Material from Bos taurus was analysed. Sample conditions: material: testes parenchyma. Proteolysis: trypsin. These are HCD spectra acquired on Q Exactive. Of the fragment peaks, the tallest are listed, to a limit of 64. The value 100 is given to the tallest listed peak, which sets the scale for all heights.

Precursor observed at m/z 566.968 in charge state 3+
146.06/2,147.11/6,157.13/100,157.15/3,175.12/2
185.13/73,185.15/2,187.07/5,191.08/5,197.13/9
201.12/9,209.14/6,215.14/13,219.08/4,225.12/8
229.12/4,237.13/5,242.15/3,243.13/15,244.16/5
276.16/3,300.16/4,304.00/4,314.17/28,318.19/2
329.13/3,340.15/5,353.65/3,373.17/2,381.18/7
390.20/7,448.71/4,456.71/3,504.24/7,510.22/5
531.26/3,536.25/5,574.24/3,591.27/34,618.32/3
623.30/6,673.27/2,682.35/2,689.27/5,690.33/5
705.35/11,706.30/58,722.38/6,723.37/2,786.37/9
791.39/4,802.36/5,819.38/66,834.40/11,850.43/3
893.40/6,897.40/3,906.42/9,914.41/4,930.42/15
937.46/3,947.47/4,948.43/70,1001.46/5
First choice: HVVPAQVHVNGDTTPK
Match confidence: probable, 90%
Molecular formula: C74H119N23O23; Share of listed intensity explained: 4%; Cleavages seen: 4 of 15; Protein: Tensin 3 (TNS3, A0A3Q1MGZ2); Taxon: Bos taurus; Observed mass: 1697.882 Da; Order taken from the database: H1-V2, P4-T14
Annotation: y1 (147.11), y2 (244.16), y13++ (682.35), b2 (237.13), y14-NH3++ (723.37), b3-H2O (318.19), a2 (209.14)
Another precursor seems to contribute: ALELDSNNEK/2 at m/z 566.78, with b2 (185.13), y2 (276.16), b3 (314.17), y3 (390.20), y4 (504.24), y5 (591.27), y6 (706.30), y7 (819.38), y8 (948.43)